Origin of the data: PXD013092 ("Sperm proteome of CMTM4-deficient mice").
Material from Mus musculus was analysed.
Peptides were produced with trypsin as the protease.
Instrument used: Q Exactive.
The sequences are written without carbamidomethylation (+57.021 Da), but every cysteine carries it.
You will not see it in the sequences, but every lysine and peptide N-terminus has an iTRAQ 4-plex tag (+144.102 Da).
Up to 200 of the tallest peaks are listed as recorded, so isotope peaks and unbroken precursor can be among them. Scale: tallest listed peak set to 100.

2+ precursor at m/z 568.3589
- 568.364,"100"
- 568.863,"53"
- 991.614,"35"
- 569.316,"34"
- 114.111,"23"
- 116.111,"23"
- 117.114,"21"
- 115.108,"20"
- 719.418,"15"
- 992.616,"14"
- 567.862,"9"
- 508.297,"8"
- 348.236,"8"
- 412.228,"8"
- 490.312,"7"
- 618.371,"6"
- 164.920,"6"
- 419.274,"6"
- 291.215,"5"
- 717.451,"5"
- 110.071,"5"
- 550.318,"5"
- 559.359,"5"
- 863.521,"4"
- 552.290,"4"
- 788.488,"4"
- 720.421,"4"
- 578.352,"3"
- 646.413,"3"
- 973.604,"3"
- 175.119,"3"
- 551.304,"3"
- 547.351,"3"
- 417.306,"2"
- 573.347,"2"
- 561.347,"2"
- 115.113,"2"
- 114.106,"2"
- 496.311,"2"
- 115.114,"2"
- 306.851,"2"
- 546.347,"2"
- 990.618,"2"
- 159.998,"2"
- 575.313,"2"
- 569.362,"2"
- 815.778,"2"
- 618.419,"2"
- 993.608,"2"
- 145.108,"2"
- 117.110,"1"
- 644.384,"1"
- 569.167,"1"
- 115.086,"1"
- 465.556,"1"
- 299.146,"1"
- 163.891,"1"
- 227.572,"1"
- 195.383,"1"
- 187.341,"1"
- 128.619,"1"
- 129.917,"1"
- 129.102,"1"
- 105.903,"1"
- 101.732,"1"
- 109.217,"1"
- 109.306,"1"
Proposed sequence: KTGAAAGK - firm, 99%
Formula: C41[13C]9H90N13[15N]3O13; Theoretical neutral mass: 1134.7086 Da; Error: -4.7 ppm; Matched intensity: 64%; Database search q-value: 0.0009; Source protein: Histone H1.3 (H1-3, P43277); Residues: 26-33; Observed mass: 1134.703 Da
Peak identities:
| m/z | ion |
|---|---|
| 291.22 | y1 |
| 348.24 | y2 |
| 419.27 | y3 |
| 490.31 | y4 |
| 561.35 | y5 |
| 618.37 | y6 |
| 719.42 | y7 |
| 417.31 | b1 |
| 646.41 | b4 |
| 717.45 | b5 |
| 788.49 | b6 |
| 618.42 | a4 |
| 559.36 | prec-H2O++ |
| 568.36 | prec++ |
| 145.11 | whole tag |
| 114.11 | reporter |
| 114.11 | reporter |
| 115.11 | reporter |
| 115.11 | reporter |
| 115.11 | reporter |
| 116.11 | reporter |
| 117.11 | reporter |
| 117.11 | reporter |
| 568.86 | prec++ isotope |
| 569.36 | prec++ 2nd isotope |
| 720.42 | y7 isotope |